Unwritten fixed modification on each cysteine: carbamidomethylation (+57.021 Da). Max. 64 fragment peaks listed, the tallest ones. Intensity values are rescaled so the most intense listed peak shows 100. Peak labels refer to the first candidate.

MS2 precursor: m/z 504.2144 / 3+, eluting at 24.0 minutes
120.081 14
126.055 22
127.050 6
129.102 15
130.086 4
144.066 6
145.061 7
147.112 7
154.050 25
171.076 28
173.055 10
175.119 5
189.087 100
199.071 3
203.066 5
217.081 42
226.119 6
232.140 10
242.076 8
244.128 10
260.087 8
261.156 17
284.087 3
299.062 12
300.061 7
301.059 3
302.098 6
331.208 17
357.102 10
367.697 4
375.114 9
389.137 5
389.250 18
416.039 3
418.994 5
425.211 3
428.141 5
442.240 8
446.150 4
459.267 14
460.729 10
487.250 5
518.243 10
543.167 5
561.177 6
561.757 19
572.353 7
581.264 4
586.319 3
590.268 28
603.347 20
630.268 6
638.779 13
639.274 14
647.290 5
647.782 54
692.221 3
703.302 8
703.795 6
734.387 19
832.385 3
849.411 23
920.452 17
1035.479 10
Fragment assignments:
127.050,int(GS-H2O)
129.102,y1-H2O
130.086,y1-NH3
145.061,int(GS)
147.112,y1
173.055,int(N(+0.98)G)
189.087,a2
199.071,b2-H2O
203.066,int(SD)
217.081,b2
242.076,int(N(+0.98)GS-H2O)
244.128,y2-NH3
260.087,int(N(+0.98)GS)
261.156,y2
284.087,int(EN(+0.98)G-H2O)
302.098,int(EN(+0.98)G)
367.697,y6 2+
375.114,int(N(+0.98)GSD)
389.250,y3
425.211,y7 2+
460.729,y8 2+
487.250,y4-NH3
518.243,y9 2+
561.757,y10 2+
581.264,y11-H2O 2+
586.319,y5-NH3
590.268,y11 2+
603.347,y5
638.779,y12-H2O 2+
639.274,y12-NH3 2+
647.782,y12 2+
703.302,y13-H2O 2+
703.795,y13-NH3 2+
734.387,y6
832.385,y7-NH3
849.411,y7
920.452,y8
1035.479,y9
Proposed sequence: SEN(+0.98)GSDADMVDKNK [0.99]
PTMs: deamidation on N3
Precursor mass error: -2.6 ppm
Intensity explained: 70%
Backbone bonds with an ion: 11 of 13
From protein: Zinc finger matrin-type protein 4 (ZMAT4, Q9H898)
Residues: 62-75
Stretches of unproven order: S1-E2, V10-D11

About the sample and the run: Organism: Homo sapiens. Cleavage enzyme: trypsin. Tandem mass spectra were obtained by HCD.